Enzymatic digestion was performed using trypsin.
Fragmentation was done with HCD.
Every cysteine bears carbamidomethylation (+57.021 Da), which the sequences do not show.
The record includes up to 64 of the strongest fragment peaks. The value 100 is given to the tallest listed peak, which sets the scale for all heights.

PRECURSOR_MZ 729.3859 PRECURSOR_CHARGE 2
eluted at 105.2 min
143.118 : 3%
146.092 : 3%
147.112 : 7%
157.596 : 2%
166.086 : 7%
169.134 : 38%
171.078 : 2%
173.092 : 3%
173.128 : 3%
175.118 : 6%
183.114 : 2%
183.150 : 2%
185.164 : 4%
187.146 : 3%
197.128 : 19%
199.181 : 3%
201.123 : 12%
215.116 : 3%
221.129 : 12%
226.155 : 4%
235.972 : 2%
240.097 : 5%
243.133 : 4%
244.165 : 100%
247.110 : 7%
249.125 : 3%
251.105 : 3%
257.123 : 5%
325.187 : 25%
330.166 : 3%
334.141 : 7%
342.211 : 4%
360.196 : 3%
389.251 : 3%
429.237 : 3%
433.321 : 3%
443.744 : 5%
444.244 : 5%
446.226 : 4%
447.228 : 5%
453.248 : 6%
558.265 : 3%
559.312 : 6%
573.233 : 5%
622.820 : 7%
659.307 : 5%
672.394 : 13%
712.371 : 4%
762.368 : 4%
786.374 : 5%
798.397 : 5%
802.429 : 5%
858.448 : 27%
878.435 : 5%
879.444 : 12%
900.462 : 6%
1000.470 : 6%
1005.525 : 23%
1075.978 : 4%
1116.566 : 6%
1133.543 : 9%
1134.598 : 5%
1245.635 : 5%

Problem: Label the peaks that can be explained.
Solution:
147.112	y1
244.165	y2
446.226	y4
559.312	y5
672.394	y6
858.448	y8
1005.525	y9
197.128	b2
325.187	b3
453.248	b4
786.374	b7
226.155	y2-H2O
1116.566	y10-NH3
622.820	y11-NH3++
169.134	a2
173.128	int(LS-CO)
183.114	int(LS-H2O)
201.123	int(LS)
243.133	int(EL)
257.123	int(QQ)
334.141	int(FGE)
429.237	int(LLSD)

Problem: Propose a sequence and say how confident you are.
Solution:
  PVQQFGELLSDPK - 99%

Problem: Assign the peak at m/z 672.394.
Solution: At m/z 672.394 the ion is y6, which denotes the last 6 residues (LLSDPK), charge 1+.